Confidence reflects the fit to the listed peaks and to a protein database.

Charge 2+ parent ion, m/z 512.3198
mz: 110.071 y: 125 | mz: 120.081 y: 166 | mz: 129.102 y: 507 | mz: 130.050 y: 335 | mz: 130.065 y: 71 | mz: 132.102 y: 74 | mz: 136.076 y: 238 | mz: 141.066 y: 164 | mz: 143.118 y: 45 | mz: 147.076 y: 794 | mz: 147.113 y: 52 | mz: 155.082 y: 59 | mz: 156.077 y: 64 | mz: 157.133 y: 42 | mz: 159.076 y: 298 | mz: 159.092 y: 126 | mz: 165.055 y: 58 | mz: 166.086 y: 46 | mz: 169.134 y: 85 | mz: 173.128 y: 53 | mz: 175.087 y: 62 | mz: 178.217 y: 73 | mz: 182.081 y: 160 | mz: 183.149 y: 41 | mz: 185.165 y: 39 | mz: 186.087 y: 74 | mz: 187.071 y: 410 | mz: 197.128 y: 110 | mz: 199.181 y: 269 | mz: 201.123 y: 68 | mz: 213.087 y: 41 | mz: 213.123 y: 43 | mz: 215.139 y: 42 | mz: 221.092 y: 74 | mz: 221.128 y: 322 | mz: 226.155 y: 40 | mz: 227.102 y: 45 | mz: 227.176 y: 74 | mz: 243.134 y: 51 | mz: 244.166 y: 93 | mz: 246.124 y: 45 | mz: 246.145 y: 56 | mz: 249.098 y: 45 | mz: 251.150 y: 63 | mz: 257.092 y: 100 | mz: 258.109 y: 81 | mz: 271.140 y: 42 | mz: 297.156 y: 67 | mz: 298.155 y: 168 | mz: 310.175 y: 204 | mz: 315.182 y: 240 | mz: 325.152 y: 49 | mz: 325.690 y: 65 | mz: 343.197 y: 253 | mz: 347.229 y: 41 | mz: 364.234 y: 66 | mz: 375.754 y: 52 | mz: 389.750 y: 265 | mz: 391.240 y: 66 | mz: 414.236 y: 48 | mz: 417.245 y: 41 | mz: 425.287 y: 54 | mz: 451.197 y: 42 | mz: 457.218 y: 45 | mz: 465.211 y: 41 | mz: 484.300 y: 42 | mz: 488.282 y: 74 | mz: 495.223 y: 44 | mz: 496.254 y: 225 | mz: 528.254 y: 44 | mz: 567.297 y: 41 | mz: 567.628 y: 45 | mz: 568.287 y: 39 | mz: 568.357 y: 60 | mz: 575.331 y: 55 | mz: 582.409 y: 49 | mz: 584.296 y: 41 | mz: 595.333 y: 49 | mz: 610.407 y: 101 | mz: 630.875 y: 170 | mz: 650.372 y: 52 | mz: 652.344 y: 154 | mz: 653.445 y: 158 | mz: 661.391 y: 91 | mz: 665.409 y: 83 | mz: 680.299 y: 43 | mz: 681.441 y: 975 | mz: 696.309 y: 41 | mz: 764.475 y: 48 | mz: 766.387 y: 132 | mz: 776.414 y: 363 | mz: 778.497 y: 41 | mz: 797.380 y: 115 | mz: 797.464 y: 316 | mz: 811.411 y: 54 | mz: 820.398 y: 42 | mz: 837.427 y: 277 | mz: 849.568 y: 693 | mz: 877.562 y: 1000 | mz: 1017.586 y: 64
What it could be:
1. LIGRGLAPVQ 99%
Formula: C46H82N14O12; Monoisotopic mass: 1022.6237 Da; Backbone bonds with an ion: 5 of 9; Protein's organism: Homo sapiens; Order taken from the database: G3-L6
Labelled peaks:
877.562	b9
681.441	b7
147.076	y1
849.568	a9
130.050	y1-NH3
797.464	y8
199.181	a2
389.750	b8^2
343.197	y3
653.445	a7
610.407	b6
227.176	b2
246.145	y2
582.409	a6
414.236	y4
778.497	b8

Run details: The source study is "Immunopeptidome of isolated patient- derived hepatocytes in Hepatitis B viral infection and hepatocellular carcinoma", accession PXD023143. The sample was prepared from Homo sapiens. The sample: extract: HLA-I bound peptides (immunoprecipitation). These peptides were analyzed without prior protease digestion. Precursors were fragmented using HCD; instrument: Orbitrap Fusion Lumos.